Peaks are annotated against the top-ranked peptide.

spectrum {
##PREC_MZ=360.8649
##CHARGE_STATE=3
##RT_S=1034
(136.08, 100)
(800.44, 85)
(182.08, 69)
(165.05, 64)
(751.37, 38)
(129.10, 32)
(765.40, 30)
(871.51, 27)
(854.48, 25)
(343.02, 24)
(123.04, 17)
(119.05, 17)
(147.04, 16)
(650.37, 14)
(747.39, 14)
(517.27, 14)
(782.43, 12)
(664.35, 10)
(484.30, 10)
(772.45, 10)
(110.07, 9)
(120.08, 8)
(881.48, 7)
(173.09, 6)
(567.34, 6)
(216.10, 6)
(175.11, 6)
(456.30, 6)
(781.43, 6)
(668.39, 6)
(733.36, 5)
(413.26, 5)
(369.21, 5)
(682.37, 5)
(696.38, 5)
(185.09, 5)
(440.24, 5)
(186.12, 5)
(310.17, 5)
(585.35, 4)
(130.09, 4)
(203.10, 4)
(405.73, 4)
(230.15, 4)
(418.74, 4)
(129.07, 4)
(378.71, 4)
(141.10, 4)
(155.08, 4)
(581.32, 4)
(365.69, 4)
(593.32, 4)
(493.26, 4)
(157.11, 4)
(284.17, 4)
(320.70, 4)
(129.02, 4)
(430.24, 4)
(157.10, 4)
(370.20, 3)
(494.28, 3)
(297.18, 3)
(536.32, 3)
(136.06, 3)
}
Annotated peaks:
y1+ +Y	182.08
b3+ +RKQ	413.26
b4+ +A	484.30
b5+ +T	585.35
b7+ +TN	800.44
b5-H2O+	567.34
b5-H2O++	284.17
b6-H2O+	668.39
b7-H2O+	782.43
a4+	456.30
a7+	772.45
immonium Y	136.08
Rank 1: RKQATTNVY (near certain, 99%)
Molecular formula: C46H77N15O15
Calculated monoisotopic mass: 1079.5724 Da
Cleavages seen: 5 of 8
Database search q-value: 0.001
Source protein: ARF GTPase-activating protein GIT2 (GIT2, Q14161)

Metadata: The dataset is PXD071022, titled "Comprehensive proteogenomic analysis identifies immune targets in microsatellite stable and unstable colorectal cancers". The sample was taken from Homo sapiens. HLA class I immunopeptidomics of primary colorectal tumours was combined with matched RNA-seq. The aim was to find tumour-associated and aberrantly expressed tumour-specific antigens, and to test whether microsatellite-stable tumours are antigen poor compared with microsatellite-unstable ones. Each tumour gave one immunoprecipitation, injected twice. Sample conditions: material: primary tumor tissue (colon); clinical group: colorectal adenocarcinoma; extract: HLA class I peptides (W6/32 immunoprecipitation). Note that the peptides were measured with no protease digestion. MS/MS acquired on Orbitrap Ascend.